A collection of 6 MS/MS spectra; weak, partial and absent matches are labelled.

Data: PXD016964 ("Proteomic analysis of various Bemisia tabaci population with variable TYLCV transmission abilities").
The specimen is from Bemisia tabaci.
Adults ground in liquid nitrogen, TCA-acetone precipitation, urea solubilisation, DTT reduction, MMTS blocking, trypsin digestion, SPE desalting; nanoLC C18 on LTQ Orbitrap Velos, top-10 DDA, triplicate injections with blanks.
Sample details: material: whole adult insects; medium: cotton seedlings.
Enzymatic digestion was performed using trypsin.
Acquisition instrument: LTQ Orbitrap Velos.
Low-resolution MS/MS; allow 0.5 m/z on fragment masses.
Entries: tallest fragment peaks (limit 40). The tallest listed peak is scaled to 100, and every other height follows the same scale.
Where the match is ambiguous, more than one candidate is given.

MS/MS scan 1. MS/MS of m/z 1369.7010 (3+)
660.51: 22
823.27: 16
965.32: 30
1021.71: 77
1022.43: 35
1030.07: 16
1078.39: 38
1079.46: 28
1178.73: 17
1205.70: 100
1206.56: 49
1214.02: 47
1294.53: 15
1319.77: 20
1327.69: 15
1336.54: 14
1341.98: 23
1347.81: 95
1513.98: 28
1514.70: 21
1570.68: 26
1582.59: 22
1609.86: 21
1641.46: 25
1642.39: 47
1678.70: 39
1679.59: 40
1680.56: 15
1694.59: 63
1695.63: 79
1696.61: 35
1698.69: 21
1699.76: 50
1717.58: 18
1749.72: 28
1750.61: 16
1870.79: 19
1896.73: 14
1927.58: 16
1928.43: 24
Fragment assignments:
660.51 → y6
1178.73 → y10
1698.69 → y14
1021.71 → y17²⁺
1205.70 → y21²⁺
1513.98 → y26²⁺
1570.68 → y27²⁺
1641.46 → y29²⁺
1749.72 → y31²⁺
1927.58 → y34²⁺
823.27 → b7
965.32 → b9
1694.59 → b15
1870.79 → b33²⁺
1336.54 → b12-H2O
1078.39 → b10 or y18²⁺
1695.63 → b15 13C
Rank 1: HLDQLTDAAIM(ox)ELNLPTGIPFVYELDENFKPVVSMK with an M+3 precursor
Confidence in the match: 0.50
Alternative assignments: HLDQLTDAAIM(ox)ELN(deam)LPTGIPFVYELDENFKPVVSMK with an M+2 precursor, probability 0.35; other, probability 0.15
The extra dalton could be deamidation or an isotope peak.

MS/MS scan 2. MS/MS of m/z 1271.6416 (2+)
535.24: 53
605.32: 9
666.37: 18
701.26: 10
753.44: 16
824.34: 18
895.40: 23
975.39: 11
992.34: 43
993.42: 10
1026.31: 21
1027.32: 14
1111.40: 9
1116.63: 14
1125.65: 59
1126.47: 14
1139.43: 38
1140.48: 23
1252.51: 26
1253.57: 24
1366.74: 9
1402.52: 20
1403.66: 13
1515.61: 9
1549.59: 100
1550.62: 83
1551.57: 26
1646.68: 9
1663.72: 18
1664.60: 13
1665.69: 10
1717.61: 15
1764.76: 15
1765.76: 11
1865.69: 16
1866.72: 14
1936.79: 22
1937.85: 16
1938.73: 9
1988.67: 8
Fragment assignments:
535.24 → y4
666.37 → y5
753.44 → y6
824.34 → y7
895.40 → y8
1026.31 → y9
1139.43 → y10
1252.51 → y11
1549.59 → y14
1663.72 → y15
1764.76 → y16
1865.69 → y17
1936.79 → y18
1125.65 → y21²⁺
605.32 → b5
992.34 → b9
1402.52 → b13
1515.61 → b14
1646.68 → b15
1717.61 → b16
975.39 → b9-NH3
1988.67 → b19-H2O
1116.63 → b21²⁺ or y21-H2O²⁺
993.42 → b9 13C
1027.32 → y9 13C
1140.48 → y10 13C
1253.57 → y11 13C
1403.66 → b13 13C
1550.62 → y14 13C
1664.60 → y15 13C
1765.76 → y16 13C
1866.72 → y17 13C
1937.85 → y18 13C
Rank 1: YKPTDATTNPSLILMAASMPQYK with an M+1 precursor
Confidence in the match: 0.99
Alternative assignments: none found
Formula: C113H181N27O35S2
Matched intensity: 90%

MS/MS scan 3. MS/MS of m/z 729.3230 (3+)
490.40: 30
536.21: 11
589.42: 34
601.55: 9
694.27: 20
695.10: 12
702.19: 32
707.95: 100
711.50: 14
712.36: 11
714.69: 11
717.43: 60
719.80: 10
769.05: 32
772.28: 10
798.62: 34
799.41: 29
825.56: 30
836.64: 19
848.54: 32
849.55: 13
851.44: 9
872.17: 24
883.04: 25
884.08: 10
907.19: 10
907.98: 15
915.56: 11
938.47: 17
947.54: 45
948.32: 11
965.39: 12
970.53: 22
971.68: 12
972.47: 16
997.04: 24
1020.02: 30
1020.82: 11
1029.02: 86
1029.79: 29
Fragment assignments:
490.40 → y4
589.42 → y5
851.44 → y7
694.27 → y12²⁺
769.05 → y13²⁺
825.56 → y14²⁺
883.04 → y15²⁺
947.54 → y16²⁺
1029.02 → y17²⁺
536.21 → b4
848.54 → b14²⁺
970.53 → b16²⁺
798.62 → b6 or b13²⁺
965.39 → y8 or b8-NH3
1020.02 → b17²⁺ or y17-H2O²⁺
Rank 1: KYEDIC(mmts)PSTHNM(ox)DVPFVK with an M+1 precursor
Confidence in the match: 0.90
Alternative assignments: none found
Formula: C95H145N23O30S3
Matched intensity: 47%

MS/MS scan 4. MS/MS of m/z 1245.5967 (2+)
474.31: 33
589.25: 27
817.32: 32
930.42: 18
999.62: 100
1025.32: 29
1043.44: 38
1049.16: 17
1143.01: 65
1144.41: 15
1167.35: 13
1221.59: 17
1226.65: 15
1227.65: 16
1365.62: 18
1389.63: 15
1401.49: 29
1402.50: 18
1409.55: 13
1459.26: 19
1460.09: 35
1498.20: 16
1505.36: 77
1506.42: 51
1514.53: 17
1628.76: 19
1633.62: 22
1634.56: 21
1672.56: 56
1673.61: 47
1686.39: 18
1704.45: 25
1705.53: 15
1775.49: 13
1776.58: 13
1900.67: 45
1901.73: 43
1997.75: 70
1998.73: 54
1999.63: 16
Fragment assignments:
474.31 → y4
589.25 → y5
817.32 → y7
930.42 → y8
1144.41 → y10
1401.49 → y12
1514.53 → y13
1672.56 → y15
1900.67 → y17
1997.75 → y18
999.62 → y18²⁺
1049.16 → y19²⁺
1402.50 → y12 13C
1998.73 → y18 13C
Rank 1: DN(deam)YVPEVSALEQDVIEVDPETK
Confidence in the match: 0.80
Alternative assignments: DNYVPEVSALEQDVIEVDPETK with an M+1 precursor, probability 0.10
The extra dalton could be deamidation or an isotope peak.

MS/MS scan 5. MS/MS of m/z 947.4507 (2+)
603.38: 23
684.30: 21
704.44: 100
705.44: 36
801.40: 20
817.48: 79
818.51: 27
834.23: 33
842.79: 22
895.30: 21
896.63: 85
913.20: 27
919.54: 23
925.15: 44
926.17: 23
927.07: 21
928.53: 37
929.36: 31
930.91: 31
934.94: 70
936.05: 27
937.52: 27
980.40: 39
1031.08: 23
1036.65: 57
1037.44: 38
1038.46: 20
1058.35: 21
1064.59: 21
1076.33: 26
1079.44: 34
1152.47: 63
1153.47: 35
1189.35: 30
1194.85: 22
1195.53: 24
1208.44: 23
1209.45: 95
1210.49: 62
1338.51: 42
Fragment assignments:
603.38 → y5
704.44 → y6
817.48 → y7
980.40 → y8
1037.44 → y9
1152.47 → y10
1209.45 → y11
1338.51 → y12
684.30 → b5
913.20 → b8
1076.33 → b9
1189.35 → b10
895.30 → b8-H2O
1058.35 → b9-H2O
705.44 → y6 13C
818.51 → y7 13C
1038.46 → y9 13C
1153.47 → y10 13C
1210.49 → y11 13C
Rank 1: LYDYEGN(deam)GYITTDVLR with an M+1 precursor
Confidence in the match: 0.90
Alternative assignments: none found
Formula: C85H125N19O30
Matched intensity: 54%

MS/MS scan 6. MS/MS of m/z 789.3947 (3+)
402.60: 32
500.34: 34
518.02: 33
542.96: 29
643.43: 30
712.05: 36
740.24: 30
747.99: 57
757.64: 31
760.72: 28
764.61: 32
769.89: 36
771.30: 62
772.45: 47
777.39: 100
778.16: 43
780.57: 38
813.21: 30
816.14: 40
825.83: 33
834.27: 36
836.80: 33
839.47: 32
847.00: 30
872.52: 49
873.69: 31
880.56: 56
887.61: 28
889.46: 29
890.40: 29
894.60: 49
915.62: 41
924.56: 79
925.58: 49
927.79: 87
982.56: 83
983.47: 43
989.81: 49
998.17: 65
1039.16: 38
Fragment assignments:
643.43 → y5
771.30 → y6
872.52 → y7
924.56 → y17²⁺
998.17 → y18²⁺
712.05 → b14²⁺
982.56 → b19²⁺
1039.16 → b20²⁺
873.69 → y7 13C
Rank 1: EVAAFAQFGSDLDAATQQLLNR with an M+1 precursor
Confidence in the match: 0.65
Alternative assignments: EVAAFAQ(deam)FGSDLDAATQQLLNR, probability 0.15; other, probability 0.20